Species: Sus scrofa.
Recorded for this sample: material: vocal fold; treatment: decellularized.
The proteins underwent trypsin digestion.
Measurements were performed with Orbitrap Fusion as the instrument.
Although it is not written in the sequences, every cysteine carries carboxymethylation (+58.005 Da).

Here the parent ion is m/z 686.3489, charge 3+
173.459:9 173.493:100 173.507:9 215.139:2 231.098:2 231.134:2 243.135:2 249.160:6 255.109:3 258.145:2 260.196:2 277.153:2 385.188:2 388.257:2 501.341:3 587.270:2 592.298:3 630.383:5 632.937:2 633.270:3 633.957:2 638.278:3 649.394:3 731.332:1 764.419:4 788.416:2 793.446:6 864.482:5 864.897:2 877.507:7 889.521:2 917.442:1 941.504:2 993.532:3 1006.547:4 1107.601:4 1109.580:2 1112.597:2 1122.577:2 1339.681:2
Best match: YITDVLTEEEAYEILQK [firm, 99%]
PTMs: none; Molecular formula: C93H145N19O33; Calculated mass: 2056.0252 Da; Precursor error: -0.2 ppm; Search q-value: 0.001; Observed mass: 2056.025 Da; Order not fixed by the main ion series: Y1-I2, T3-V5, L6-E8, L15-K17
Interpreted peaks: 388.257 is y3; 501.341 is y4; 630.383 is y5; 793.446 is y6; 864.482 is y7; 993.532 is y8; 1122.577 is y9; 277.153 is b2; 592.298 is b5; 258.145 is y2-NH3; 788.416 is b7-H2O; 249.160 is a2